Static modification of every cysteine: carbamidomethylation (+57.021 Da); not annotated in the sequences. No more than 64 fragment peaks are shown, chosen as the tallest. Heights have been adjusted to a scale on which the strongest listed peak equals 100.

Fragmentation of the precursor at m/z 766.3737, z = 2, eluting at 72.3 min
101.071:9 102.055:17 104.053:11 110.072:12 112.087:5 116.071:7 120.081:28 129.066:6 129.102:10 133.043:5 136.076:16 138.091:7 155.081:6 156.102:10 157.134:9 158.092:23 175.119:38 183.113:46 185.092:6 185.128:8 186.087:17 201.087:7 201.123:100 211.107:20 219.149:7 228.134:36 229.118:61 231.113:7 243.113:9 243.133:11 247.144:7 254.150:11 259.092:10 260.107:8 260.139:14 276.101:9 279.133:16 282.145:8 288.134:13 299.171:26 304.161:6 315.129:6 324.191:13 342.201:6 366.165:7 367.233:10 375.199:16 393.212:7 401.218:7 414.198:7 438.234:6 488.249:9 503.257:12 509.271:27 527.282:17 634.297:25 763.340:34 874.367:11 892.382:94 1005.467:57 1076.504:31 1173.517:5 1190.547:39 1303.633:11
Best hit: EVINAIEEMQAER
How sure: very high
Calculated monoisotopic mass: 1530.7348 Da
Precursor mass error: -1.3 ppm
Intensity explained: 73%
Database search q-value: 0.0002
Measured neutral mass: 1530.733 Da
Residues whose order the peaks leave open: E1-V2
Annotation: 101.071 [immonium Q] | 102.055 [a1] | 104.053 [immonium M] | 112.087 [immonium R-NH3] | 157.134 [AI-CO internal] | 158.092 [y1-NH3] | 175.119 [y1] | 185.128 [AI internal] | 186.087 [NA internal] | 201.087 [AE internal] | 201.123 [a2] | 211.107 [b2-H2O] | 228.134 [IN internal] | 229.118 [b2] | 243.133 [IE internal] | 259.092 [EE internal] | 260.107 [MQ internal] | 299.171 [INA internal] | 304.161 [y2] | 324.191 [b3-H2O] | 342.201 [b3] | 375.199 [y3] | 438.234 [b4-H2O] | 503.257 [y4] | 509.271 [b5-H2O] | 527.282 [b5] | 634.297 [y5] | 763.340 [y6] | 874.367 [y7-H2O] | 892.382 [y7] | 1005.467 [y8] | 1076.504 [y9] | 1173.517 [y10-NH3] | 1190.547 [y10] | 1303.633 [y11]

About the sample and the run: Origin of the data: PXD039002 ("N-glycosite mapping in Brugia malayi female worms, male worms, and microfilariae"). The biological material was derived from Brugia malayi. Sample conditions: material: microfilariae; time: microfilariae; treatment: PNGase F deglycosylation in 18O water; extract: total tryptic peptides (no enrichment). The protein sample was treated with trypsin for digestion. Which instrument and fragmentation? Q Exactive and HCD.